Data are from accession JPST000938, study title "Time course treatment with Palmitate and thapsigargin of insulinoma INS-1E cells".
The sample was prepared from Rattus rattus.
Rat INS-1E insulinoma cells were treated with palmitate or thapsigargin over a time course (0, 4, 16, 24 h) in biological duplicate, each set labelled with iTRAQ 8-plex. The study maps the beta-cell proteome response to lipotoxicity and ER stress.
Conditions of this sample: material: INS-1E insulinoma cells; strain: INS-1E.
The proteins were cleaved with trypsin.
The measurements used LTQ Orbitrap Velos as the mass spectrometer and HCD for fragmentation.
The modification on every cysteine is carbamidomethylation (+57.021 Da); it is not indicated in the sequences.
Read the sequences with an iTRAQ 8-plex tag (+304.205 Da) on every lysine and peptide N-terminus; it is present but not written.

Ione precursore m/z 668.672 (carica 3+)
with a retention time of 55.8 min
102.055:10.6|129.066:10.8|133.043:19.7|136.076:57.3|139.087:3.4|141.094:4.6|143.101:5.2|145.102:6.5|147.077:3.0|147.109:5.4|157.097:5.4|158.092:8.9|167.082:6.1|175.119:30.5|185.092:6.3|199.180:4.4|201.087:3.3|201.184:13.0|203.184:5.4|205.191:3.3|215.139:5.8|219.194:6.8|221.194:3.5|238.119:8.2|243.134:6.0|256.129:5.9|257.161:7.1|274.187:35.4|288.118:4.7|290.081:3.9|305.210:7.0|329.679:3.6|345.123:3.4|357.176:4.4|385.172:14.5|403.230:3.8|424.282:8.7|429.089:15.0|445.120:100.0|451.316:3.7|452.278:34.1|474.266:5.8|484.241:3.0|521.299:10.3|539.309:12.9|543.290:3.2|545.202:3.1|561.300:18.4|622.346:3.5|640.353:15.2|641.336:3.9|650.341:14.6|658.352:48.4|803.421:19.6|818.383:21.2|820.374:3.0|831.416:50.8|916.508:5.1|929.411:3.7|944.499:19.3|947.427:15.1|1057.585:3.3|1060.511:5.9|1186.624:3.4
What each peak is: 175.119 y1 +R; 274.187 y2 +V; 403.230 y3 +E; 474.266 y4 +A; 561.300 y5 +S; 658.352 y6 +P; 329.679 y6²⁺; 818.383 y7 +C; 947.427 y8 +E; 1060.511 y9 +L; 452.278 b1 +F; 539.309 b2 +S; 831.416 b4 +EY; 944.499 b5 +L; 1057.585 b6 +L; 1186.624 b7 +E; 158.092 y1-NH3; 257.161 y2-NH3; 543.290 y5-H2O; 929.411 y8-H2O; 521.299 b2-H2O; 650.341 b3-H2O; 424.282 a1; 640.353 a3; 803.421 a4; 916.508 a5; 157.097 int. PS-CO; 167.082 int. PS-H2O; 185.092 int. PS; 201.087 int. AE; 215.139 int. LE-CO; 238.119 int. PSA-H2O; 243.134 int. LE; 256.129 int. PSA; 288.118 int. SAE; 290.081 int. EC; 345.123 int. CPS; 385.172 int. PSAE; 484.241 int. PSAEV; 102.055 immonium E; 133.043 immonium C(cam); 136.076 immonium Y; 305.210 whole tag
Proposed sequence: FSEYLLECPSAEVR - 0.99
Modifications: only the fixed ones
Chemical formula: C82[13C]7H138N21[15N]O28S
Intensity explained: 73%
Bonds covered: 12 of 13
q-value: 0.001
Order not fixed by the main ion series: E3-Y4